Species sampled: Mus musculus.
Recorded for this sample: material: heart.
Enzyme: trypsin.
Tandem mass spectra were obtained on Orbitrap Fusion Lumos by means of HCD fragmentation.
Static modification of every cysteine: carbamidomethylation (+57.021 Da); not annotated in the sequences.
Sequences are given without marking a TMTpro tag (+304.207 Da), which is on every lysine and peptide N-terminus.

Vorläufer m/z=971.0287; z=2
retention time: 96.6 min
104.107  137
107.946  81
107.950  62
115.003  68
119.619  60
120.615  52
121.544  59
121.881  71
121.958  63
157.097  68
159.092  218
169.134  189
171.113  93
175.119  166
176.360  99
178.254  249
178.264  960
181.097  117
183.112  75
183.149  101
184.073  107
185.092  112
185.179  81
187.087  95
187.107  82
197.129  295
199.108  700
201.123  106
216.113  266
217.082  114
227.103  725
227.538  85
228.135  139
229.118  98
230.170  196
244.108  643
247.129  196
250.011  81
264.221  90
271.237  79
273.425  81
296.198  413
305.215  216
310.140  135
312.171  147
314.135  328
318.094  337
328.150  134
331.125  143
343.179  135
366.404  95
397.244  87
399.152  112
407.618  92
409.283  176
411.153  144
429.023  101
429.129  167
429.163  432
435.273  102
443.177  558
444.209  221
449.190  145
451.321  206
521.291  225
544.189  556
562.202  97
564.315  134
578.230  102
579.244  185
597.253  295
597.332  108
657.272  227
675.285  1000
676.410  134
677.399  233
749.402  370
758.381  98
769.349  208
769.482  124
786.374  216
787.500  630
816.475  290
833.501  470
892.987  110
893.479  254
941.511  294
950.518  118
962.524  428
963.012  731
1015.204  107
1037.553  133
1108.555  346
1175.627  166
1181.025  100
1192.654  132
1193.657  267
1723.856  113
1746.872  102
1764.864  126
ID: SELDMLDIREIFR
Confidence: 0.90
Mods: only the fixed ones; Chemical formula: C79[13C]7H142N20[15N]2O26S; Intensity explained: 12%; Cleavages seen: 6 of 12; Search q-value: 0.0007; Order not fixed by the main ion series: S1-E2, L3-D4, M5-D7, I8-R9, I11-F12
What each peak is: 833.50 [y6], 749.40 [b4], 1108.56 [b7], 816.48 [y6-NH3], 521.29 [b2], 305.22 [tag ion], 175.12 [y1], 1175.63 [y9-NH3], 564.32 [y4], 1192.65 [y9], 435.27 [y3]